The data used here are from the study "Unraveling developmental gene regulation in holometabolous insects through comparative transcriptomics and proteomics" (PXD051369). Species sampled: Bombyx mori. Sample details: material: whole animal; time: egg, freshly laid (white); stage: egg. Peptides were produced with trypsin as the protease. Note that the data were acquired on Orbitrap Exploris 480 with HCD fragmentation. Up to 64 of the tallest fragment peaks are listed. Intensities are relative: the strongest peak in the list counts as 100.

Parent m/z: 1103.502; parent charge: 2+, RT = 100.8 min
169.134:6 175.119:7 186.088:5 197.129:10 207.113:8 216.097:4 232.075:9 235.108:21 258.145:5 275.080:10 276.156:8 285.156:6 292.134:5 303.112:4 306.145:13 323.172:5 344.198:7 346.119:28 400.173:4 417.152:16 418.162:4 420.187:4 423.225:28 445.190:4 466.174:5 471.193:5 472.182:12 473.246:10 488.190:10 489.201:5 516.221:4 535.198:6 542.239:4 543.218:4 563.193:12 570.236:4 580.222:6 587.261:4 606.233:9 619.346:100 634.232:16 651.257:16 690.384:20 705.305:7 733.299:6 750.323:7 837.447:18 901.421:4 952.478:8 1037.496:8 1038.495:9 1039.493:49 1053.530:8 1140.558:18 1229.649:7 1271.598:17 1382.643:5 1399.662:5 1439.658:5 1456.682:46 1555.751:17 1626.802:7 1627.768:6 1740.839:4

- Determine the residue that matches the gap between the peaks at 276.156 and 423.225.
  Gap of 147.069 observed, consistent with residue mass 147.068 for phenylalanine (F).

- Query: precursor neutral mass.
  M = (m/z − 1.00728) × 2 = 2204.989 Da.

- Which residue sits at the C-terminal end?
  K (lysine).

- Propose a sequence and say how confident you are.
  {"YAAC(+57.02)NAVGQMSTDFAPVFEK": "99%"}

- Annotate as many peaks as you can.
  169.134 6 internal-PV-CO
175.119 7 n/a
186.088 5 internal-NA
197.129 10 internal-PV
207.113 8 a2
216.097 4 n/a
232.075 9 internal-AC(+57.02)
235.108 21 b2
258.145 5 y2-H2O
275.080 10 internal-C(+57.02)N
276.156 8 y2
285.156 6 internal-NAV
292.134 5 n/a
303.112 4 internal-AAC(+57.02)
306.145 13 b3
323.172 5 n/a
344.198 7 internal-PVF
346.119 28 internal-AC(+57.02)N
400.173 4 n/a
417.152 16 n/a
418.162 4 n/a
420.187 4 n/a
423.225 28 y3
445.190 4 internal-C(+57.02)NAV
466.174 5 b4
471.193 5 n/a
472.182 12 n/a
473.246 10 n/a
488.190 10 n/a
489.201 5 n/a
516.221 4 n/a
535.198 6 n/a
542.239 4 n/a
543.218 4 n/a
563.193 12 b5-NH3
570.236 4 n/a
580.222 6 b5
587.261 4 n/a
606.233 9 n/a
619.346 100 y5
634.232 16 b6-NH3
651.257 16 b6
690.384 20 y6
705.305 7 n/a
733.299 6 b7-NH3
750.323 7 b7
837.447 18 y7
901.421 4 n/a
952.478 8 y8
1037.496 8 n/a
1038.495 9 n/a
1039.493 49 n/a
1053.530 8 y9
1140.558 18 y10
1229.649 7 n/a
1271.598 17 y11
1382.643 5 y12-NH3
1399.662 5 y12
1439.658 5 y13-NH3
1456.682 46 y13
1555.751 17 y14
1626.802 7 y15
1627.768 6 n/a
1740.839 4 y16

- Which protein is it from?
  TOG domain-containing protein (A0A8R2M1S6), residues 416 to 435.

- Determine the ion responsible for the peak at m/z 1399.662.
  The ion observed at m/z 1399.662 is y12. It represents the last 12 residues (QMSTDFAPVFEK), charge 1+.